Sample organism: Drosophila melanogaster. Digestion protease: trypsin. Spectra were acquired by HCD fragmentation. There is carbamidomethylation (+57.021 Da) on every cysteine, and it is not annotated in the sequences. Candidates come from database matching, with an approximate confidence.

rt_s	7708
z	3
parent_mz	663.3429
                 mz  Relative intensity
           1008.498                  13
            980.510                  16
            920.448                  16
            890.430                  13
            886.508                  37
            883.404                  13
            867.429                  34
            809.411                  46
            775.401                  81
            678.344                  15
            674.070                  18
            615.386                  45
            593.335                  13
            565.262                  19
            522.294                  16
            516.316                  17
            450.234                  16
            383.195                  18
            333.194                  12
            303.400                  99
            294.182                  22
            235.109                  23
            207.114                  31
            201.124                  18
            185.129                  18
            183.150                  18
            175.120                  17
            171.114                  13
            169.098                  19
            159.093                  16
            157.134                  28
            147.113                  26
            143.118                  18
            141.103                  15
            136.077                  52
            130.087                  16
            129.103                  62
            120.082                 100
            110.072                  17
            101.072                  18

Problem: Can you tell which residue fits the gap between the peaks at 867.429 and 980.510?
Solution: Here the gap is 113.081, a match for leucine or isoleucine (L/I) with its residue mass of 113.084.

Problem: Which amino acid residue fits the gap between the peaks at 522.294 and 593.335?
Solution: For a gap of 71.041, the match is alanine (A), with residue mass 71.037.

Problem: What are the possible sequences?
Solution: AYDKFLEIAQSEAVEFK (confidence 0.99)

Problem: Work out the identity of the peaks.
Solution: y1 147.113, y2 294.182, y4 522.294, y5 593.335, y7 809.411, y9 1008.498, b2 235.109, b7 867.429, b8 980.510, y1-H2O 129.103, y1-NH3 130.087, y8-NH3 920.448, a2 207.114, imm. Q 101.072, imm. F 120.082, imm. Y 136.077